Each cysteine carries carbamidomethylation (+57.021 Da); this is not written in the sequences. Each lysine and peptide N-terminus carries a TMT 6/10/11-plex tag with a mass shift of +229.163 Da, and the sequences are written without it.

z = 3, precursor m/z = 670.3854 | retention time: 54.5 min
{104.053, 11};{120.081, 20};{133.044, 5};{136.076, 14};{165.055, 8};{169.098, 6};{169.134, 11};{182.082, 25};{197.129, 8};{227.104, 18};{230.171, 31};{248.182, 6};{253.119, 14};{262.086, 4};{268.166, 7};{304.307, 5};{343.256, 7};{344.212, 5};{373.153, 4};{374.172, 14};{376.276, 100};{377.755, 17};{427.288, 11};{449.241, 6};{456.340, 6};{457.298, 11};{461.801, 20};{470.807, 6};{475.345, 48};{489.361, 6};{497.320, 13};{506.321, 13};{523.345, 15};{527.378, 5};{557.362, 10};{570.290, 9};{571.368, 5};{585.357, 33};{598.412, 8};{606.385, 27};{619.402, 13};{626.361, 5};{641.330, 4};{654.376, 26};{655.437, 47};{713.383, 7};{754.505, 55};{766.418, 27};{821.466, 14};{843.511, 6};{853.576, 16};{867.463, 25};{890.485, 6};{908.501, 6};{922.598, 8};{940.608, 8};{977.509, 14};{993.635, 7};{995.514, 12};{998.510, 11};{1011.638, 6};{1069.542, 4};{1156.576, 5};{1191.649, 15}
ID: LLAAGVVSAMTCMVK
Estimated confidence: 99%
PTMs: only the fixed ones | Theoretical neutral mass: 2008.1289 Da | Matched intensity: 50% | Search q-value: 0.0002 | Source protein: Protein unc-45 homolog A (Unc45a, Q32PZ3) | Position in protein: 639-653 | Neutral mass: 2008.134 Da
Matched peaks:
  376.276 y1
  754.505 b6
  475.345 y2
  655.437 b5
  230.171 cleaved tag
  606.385 y3
  766.418 y4
  867.463 y5
  853.576 b7
  998.510 y6
  104.053 imm(M)
  598.412 b4
  922.598 b8-H2O
  940.608 b8
  993.635 b9-H2O
  343.256 b1
  456.340 b2
  1011.638 b9
  527.378 b3
  133.044 imm(C(cam))
  1156.576 y8
  1069.542 y7
  262.086 int. TC

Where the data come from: This one is from Rattus norvegicus. Conditions of this sample: material: adenohypophysis; multiplexed conditions: negative control and GnRH (gonadorelin) treated. Proteins were subjected to digestion with trypsin. Which instrument and fragmentation? Q Exactive HF and HCD.